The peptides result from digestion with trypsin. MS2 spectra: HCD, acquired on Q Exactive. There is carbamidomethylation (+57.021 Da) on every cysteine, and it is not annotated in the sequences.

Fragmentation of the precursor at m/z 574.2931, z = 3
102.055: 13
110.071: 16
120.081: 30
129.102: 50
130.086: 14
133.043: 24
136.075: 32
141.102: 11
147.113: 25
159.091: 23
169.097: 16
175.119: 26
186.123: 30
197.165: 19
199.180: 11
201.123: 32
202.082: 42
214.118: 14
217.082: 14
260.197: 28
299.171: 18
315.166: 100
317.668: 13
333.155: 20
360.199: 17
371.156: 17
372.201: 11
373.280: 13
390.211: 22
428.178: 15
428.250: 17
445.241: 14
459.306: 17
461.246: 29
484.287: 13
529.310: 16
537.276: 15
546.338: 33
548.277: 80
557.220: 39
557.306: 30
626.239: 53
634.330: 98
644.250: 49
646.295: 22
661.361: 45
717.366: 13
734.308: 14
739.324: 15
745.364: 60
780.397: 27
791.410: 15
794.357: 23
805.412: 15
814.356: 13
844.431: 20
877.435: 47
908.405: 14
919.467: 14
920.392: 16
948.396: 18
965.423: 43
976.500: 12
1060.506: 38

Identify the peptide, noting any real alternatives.
1) LRCDTVVSEISTGQR | 99%

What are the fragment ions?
{"y1": 175.119, "y3": 360.199, "y4": 461.246, "y5": 548.277, "y6": 661.361, "y8": 877.435, "y9": 976.500, "b5": 646.295, "b6": 745.364, "b7": 844.431, "b9": 1060.506, "a6": 717.366, "imm E": 102.055, "imm C(cam)": 133.043}

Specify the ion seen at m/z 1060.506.
That's b9 at m/z 1060.506, in other words the first 9 residues (LRCDTVVSE), charge 1+.

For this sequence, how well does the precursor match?
Theoretical m/z 574.2931; mass error +0.1 ppm.